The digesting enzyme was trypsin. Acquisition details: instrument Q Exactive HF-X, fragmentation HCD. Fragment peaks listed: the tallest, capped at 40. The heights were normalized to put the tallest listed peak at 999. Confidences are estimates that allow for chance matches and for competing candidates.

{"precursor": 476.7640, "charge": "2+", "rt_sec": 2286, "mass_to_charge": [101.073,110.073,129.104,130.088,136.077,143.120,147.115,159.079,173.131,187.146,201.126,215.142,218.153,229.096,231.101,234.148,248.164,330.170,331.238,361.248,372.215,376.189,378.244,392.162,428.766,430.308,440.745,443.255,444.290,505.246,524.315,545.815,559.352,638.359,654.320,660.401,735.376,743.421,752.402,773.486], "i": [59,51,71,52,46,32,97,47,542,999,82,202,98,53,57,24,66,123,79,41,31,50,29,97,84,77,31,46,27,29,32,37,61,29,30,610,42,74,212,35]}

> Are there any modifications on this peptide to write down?
None.

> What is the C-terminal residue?
Residue: lysine (K).

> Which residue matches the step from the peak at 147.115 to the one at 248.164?
Here the gap is 101.049, a match for threonine (T) with its residue mass of 101.048.

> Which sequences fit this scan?
* SLNNYLTK | 0.99

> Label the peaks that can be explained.
129.10 y1-H2O, 130.09 y1-NH3, 136.08 Y immonium, 147.12 y1, 173.13 a2, 201.13 b2, 248.16 y2, 361.25 y3, 392.16 internal NNY, 505.25 internal LNNY, 524.32 y4, 638.36 y5, 735.38 y6-NH3, 752.40 y6

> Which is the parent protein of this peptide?
Toxin-antitoxin system HicB family antitoxin (KIJ07_06445, A0ABS7V3T5, Leuconostoc gelidum), residues 37 to 44 (other genes whose proteins hold it: 1).

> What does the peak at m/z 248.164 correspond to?
m/z 248.164 is assigned as y2, that is, the last 2 residues (TK), charge 1+.

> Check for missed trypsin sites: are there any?
The peptide contains none.